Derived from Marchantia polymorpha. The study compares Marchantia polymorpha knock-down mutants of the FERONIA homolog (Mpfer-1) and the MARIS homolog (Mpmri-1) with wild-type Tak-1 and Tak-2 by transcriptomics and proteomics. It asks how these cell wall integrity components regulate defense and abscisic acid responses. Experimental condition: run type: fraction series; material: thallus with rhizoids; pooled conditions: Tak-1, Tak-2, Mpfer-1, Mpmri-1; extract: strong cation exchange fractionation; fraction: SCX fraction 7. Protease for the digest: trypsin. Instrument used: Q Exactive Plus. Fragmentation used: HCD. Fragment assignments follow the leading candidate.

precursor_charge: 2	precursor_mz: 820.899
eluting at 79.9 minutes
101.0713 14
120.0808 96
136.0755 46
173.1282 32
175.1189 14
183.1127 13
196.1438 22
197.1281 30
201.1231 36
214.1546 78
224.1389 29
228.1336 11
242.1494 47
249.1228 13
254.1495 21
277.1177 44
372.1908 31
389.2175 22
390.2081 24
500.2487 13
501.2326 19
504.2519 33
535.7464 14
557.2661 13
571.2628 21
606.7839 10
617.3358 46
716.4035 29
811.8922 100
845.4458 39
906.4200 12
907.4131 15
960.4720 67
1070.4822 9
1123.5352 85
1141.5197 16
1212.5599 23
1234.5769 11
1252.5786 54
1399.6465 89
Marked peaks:
  101.0713 a(1)+
  120.0808 imm F
  136.0755 imm Y
  175.1189 y(1)+
  214.1546 a(2)+
  224.1389 b(2)-H2O+
  228.1336 internal-LN
  242.1494 b(2)+
  249.1228 internal-FE-CO
  277.1177 internal-FE
  372.1908 b(3)-NH3+
  389.2175 b(3)+
  390.2081 y(3)+
  500.2487 b(4)-H2O+
  501.2326 b(4)-NH3+
  504.2519 y(4)+
  617.3358 y(5)+
  716.4035 y(6)+
  811.8922 parent-H2O++
  845.4458 y(7)+
  960.4720 y(8)+
  1123.5352 y(9)+
  1252.5786 y(10)+
  1399.6465 y(11)+
Candidate peptides:
1. QLFEYDEVLNSQR: almost certain
Monoisotopic mass: 1639.7842 Da | Intensity explained: 78% | Backbone bonds with an ion: 10 of 12 | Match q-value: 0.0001 | Protein: Protein translocase subunit SecA (Mp_5g09750, A0AAF6BGP6) | Residues: 821-833 | Residues whose order the peaks leave open: Q1-L2, S11-Q12